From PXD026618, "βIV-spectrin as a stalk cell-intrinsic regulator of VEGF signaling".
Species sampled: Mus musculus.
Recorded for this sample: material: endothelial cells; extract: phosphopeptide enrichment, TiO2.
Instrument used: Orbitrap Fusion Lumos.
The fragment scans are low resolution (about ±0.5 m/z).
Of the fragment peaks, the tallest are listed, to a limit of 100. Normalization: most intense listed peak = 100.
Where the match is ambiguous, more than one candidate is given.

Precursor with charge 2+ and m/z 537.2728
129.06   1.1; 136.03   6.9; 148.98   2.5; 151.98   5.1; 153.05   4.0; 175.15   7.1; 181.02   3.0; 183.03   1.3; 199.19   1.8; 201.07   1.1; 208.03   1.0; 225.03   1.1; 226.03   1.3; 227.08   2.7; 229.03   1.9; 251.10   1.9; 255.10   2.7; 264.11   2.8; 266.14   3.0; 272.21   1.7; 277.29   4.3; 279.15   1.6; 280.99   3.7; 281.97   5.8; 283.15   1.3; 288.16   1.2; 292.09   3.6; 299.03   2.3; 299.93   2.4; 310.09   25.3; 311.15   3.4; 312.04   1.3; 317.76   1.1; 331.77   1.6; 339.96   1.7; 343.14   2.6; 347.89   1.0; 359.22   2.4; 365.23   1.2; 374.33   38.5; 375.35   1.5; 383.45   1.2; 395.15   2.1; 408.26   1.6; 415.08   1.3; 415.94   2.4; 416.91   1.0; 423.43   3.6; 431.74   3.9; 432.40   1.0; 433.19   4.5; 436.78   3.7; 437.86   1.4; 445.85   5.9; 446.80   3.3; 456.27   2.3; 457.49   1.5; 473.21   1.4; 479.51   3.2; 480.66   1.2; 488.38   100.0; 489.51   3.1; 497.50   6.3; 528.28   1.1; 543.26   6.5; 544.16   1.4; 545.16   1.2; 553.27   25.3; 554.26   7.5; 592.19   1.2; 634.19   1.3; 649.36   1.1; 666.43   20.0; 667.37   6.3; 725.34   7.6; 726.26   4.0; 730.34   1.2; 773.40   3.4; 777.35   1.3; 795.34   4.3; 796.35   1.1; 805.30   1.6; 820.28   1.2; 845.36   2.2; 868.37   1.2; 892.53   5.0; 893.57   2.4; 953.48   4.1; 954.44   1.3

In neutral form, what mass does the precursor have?
The neutral mass is 1072.531 Da, from (m/z − 1.00728) × 2.

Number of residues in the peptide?
9 residues in total.

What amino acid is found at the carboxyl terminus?
Arginine, R.

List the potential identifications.
T[+79.9663]PELPLAPR
Est. probability: 90%
Other possibilities: T[+79.9663]LILSSGFR, 5%
More than one sequence is compatible with the scan.

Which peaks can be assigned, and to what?
y1 +R = 175.15 | y3 +AP = 343.14 | y4 +L = 456.27 | y5 +P = 553.27 | y5 2+ = 277.29 | y6 +L = 666.43 | y8 +PE = 892.53 | y2-NH3 = 255.10 | b2-H3PO4 = 181.02 | b3-H3PO4 = 310.09 | p-H3PO4 2+ = 488.38 | y5 13C = 554.26 | y6 13C = 667.37 | y8 13C = 893.57